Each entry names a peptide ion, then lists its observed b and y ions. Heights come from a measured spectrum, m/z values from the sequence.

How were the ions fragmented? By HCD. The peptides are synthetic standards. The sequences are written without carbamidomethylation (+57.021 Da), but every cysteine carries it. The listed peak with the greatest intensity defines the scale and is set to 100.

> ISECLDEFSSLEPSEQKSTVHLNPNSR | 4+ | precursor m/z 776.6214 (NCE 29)
[175.119, 5] <y1>
[201.123, 11] <b2>
[330.166, 4] <b3>
[419.220, 5] <y7 2+>
[473.247, 14] <y4>
[490.197, 6] <b4>
[532.941, 2] <y14 3+>
[562.794, 4] <y10 2+>
[565.292, 24] <y15 3+>
[587.290, 13] <y5>
[603.281, 2] <b5>
[626.841, 6] <y11 2+>
[675.012, 4] <y18 3+>
[690.871, 7] <y12 2+>
[700.374, 10] <y6>
[704.022, 6] <y19 3+>
[718.308, 4] <b6>
[753.045, 8] <y20 3+>
[755.392, 6] <y13 2+>
[796.059, 2] <y21 3+>
[798.908, 10] <y14 2+>
[834.402, 8] <y22 3+>
[837.433, 16] <y7>
[847.434, 100] <y15 2+>
[872.096, 6] <y23 3+>
[911.956, 19] <y16 2+>
[925.440, 5] <y24 3+>
[936.501, 4] <y8>
[968.498, 10] <y17 2+>
[997.465, 6] <y26 3+>
[1012.014, 14] <y18 2+>
[1055.530, 25] <y19 2+>
[1124.581, 6] <y10>
[1129.064, 6] <y20 2+>
[1168.483, 2] <b10>
[1193.585, 4] <y21 2+>
[1251.099, 5] <y22 2+>

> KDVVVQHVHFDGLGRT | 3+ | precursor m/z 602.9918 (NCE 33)
[120.066, 31] <y1>
[244.129, 45] <b2>
[276.167, 2] <y2>
[333.188, 12] <y3>
[343.198, 36] <b3>
[403.730, 26] <b7 2+>
[442.266, 17] <b4>
[446.272, 2] <y4>
[451.728, 81] <y8 2+>
[453.264, 7] <b8 2+>
[501.262, 14] <y9 2+>
[503.294, 100] <y5>
[521.793, 10] <b9 2+>
[541.334, 10] <b5>
[569.791, 45] <y10 2+>
[595.327, 7] <b10 2+>
[618.321, 43] <y6>
[633.821, 19] <y11 2+>
[652.841, 5] <b11 2+>
[669.393, 17] <b6>
[683.355, 55] <y12 2+>
[732.889, 48] <y13 2+>
[765.389, 64] <y7>
[766.404, 24] <b14 2+>
[782.423, 38] <y14 2+>
[806.452, 14] <b7>
[839.937, 52] <y15 2+>
[902.448, 76] <y8>
[905.520, 10] <b8>
[1001.516, 24] <y9>
[1138.575, 14] <y10>

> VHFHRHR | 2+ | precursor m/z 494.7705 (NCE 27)
[175.119, 100] <y1>
[237.135, 55] <b2>
[312.178, 35] <y2>
[376.707, 30] <y5 2+>
[384.203, 11] <b3>
[445.236, 39] <y6 2+>
[605.338, 9] <y4>
[677.363, 29] <b5>
[752.406, 29] <y5>
[814.422, 73] <b6>

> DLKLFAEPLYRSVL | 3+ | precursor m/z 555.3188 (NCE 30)
[132.102, 19] <y1>
[229.118, 7] <b2>
[357.213, 7] <b3>
[409.226, 7] <b7 2+>
[424.255, 88] <y7 2+>
[470.297, 11] <b4>
[474.303, 10] <y4>
[617.366, 17] <b5>
[637.367, 81] <y5>
[688.403, 37] <b6>
[750.451, 35] <y6>
[817.445, 35] <b7>
[847.504, 100] <y7>

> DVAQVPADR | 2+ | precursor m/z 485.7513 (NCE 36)
[175.119, 33] <y1>
[215.103, 48] <b2>
[229.622, 9] <y4 2+>
[286.140, 12] <b3>
[290.146, 2] <y2>
[361.183, 3] <y3>
[414.198, 6] <b4>
[458.236, 100] <y4>
[557.304, 43] <y5>
[685.363, 23] <y6>
[756.400, 50] <y7>

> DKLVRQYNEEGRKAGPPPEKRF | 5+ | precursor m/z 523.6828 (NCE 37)
[166.086, 7] <y1>
[244.129, 12] <b2>
[322.187, 5] <y2>
[338.692, 4] <y5 2+>
[357.213, 7] <b3>
[387.219, 6] <y6 2+>
[435.745, 4] <y7 2+>
[447.258, 4] <y12 3+>
[450.282, 31] <y3>
[452.256, 5] <b7 2+>
[464.256, 2] <y8 2+>
[490.272, 2] <y13 3+>
[509.277, 3] <b8 2+>
[533.286, 2] <y14 3+>
[563.301, 2] <b14 3+>
[573.799, 2] <b9 2+>
[579.325, 21] <y4>
[582.308, 8] <b15 3+>
[676.378, 100] <y5>
[679.361, 3] <b18 3+>
[734.905, 4] <y13 2+>
[773.430, 30] <y6>
[872.958, 2] <b15 2+>

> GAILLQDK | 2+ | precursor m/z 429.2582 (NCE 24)
[129.066, 9] <b2>
[147.113, 2] <y1>
[242.150, 37] <b3>
[262.140, 10] <y2>
[308.687, 2] <y5 2+>
[355.234, 10] <b4>
[365.229, 19] <y6 2+>
[390.198, 13] <y3>
[468.318, 2] <b5>
[503.282, 72] <y4>
[616.366, 100] <y5>
[729.451, 27] <y6>

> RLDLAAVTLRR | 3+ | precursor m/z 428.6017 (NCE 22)
[175.119, 75] <y1>
[385.219, 50] <b3>
[450.293, 100] <y8 2+>
[555.343, 75] <b10 2+>
[564.348, 50] <y10 2+>
[640.378, 50] <b6>

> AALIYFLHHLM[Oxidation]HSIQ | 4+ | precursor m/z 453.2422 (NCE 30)
[143.081, 49] <b2>
[147.076, 100] <y1>
[256.166, 36] <b3>
[260.160, 16] <y2>
[347.193, 3] <y3>
[369.250, 7] <b4>
[481.240, 4] <y11 3+>
[484.251, 16] <y4>
[509.748, 18] <y8 2+>
[532.313, 3] <b5>
[566.290, 12] <y9 2+>
[631.287, 12] <y5>
[639.824, 53] <y10 2+>
[663.855, 8] <b11 2+>
[721.356, 67] <y11 2+>
[732.384, 3] <b12 2+>
[744.371, 6] <y6>
[777.898, 24] <y12 2+>
[881.430, 13] <y7>
[1018.489, 6] <y8>

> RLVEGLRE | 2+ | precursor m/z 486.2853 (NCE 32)
[148.060, 32] <y1>
[270.192, 11] <b2>
[304.162, 8] <y2>
[369.261, 21] <b3>
[412.759, 100] <b7 2+>
[417.246, 3] <y3>
[474.267, 100] <y4>
[498.303, 95] <b4>
[555.325, 76] <b5>
[603.310, 32] <y5>
[668.409, 87] <b6>
[702.378, 68] <y6>
[815.462, 79] <y7>

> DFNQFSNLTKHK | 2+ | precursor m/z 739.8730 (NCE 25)
[147.113, 22] <y1>
[263.103, 33] <b2>
[284.172, 78] <y2>
[377.146, 22] <b3>
[412.267, 22] <y3>
[505.204, 44] <b4>
[513.314, 33] <y4>
[551.804, 22] <y9 2+>
[608.825, 100] <y10 2+>
[626.398, 22] <y5>
[652.273, 33] <b5>
[666.820, 22] <b11 2+>
[682.359, 89] <y11 2+>
[827.473, 89] <y7>
[966.432, 22] <b8>
[974.542, 89] <y8>
[1102.600, 22] <y9>
[1216.643, 22] <y10>

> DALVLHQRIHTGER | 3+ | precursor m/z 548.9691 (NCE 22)
[300.155, 40] <b3>
[498.770, 20] <y8 2+>
[567.300, 60] <y9 2+>
[623.842, 100] <y10 2+>
[673.376, 80] <y11 2+>
[729.918, 20] <y12 2+>